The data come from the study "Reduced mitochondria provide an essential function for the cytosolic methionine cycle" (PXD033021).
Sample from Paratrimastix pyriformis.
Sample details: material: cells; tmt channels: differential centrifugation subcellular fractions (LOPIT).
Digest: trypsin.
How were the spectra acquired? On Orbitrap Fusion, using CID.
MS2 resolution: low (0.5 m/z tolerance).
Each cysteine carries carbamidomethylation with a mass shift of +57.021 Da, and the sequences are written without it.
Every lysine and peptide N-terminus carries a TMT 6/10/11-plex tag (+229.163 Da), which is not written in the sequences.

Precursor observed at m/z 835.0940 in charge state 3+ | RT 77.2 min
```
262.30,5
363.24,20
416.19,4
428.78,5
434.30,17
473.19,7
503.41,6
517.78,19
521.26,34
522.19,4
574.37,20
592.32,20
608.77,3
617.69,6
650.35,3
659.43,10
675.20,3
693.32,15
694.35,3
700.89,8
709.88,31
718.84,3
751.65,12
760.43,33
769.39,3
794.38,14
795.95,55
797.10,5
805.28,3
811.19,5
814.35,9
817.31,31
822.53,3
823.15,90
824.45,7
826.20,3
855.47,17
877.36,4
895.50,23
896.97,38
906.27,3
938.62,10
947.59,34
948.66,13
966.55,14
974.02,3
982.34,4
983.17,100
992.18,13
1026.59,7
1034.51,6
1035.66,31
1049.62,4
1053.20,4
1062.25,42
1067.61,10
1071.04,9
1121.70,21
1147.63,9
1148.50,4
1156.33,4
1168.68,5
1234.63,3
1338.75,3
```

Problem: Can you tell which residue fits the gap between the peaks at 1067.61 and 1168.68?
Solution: The spacing of 101.07 matches threonine (T), whose residue mass is 101.05.

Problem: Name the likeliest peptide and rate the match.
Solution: SASSAATSAALSTTTATTTASATSR 0.99

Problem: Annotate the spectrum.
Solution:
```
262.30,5 [y2]
363.24,20 [y3]
416.19,4 [y4-H2O]
428.78,5 [?]
434.30,17 [y4]
473.19,7 [?]
503.41,6 [?]
517.78,19 [b10++]
521.26,34 [y5]
522.19,4 [y5 iso1]
574.37,20 [y6-H2O or b11++]
592.32,20 [y6]
608.77,3 [?]
617.69,6 [?]
650.35,3 [?]
659.43,10 [b13-H2O++]
675.20,3 [?]
693.32,15 [y7]
694.35,3 [y7 iso1]
700.89,8 [?]
709.88,31 [b14-H2O++]
718.84,3 [b14++]
751.65,12 [?]
760.43,33 [b15-H2O++]
769.39,3 [b15++]
794.38,14 [y8]
795.95,55 [b16-H2O++]
797.10,5 [?]
805.28,3 [?]
811.19,5 [?]
814.35,9 [?]
817.31,31 [?]
822.53,3 [?]
823.15,90 [?]
824.45,7 [?]
826.20,3 [?]
855.47,17 [b17++]
877.36,4 [?]
895.50,23 [y9]
896.97,38 [b18-H2O++]
906.27,3 [?]
938.62,10 [?]
947.59,34 [b19-H2O++]
948.66,13 [?]
966.55,14 [y10]
974.02,3 [?]
982.34,4 [?]
983.17,100 [b20-H2O++]
992.18,13 [b20++]
1026.59,7 [b21-H2O++]
1034.51,6 [b10]
1035.66,31 [b21++]
1049.62,4 [?]
1053.20,4 [?]
1062.25,42 [b22-H2O++]
1067.61,10 [y11]
1071.04,9 [b22++]
1121.70,21 [b23++]
1147.63,9 [b11]
1148.50,4 [b11 iso1]
1156.33,4 [?]
1168.68,5 [y12]
1234.63,3 [b12]
1338.75,3 [y14-H2O]
```

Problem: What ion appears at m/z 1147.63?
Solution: mz=1147.63; ion=b11; description=the first 11 residues (SASSAATSAAL), charge 1+

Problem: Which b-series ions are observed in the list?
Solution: b10, b11, b12, b14, b15, b17, b20, b21, b22 and b23.

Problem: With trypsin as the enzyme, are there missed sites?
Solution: Missed sites: 0.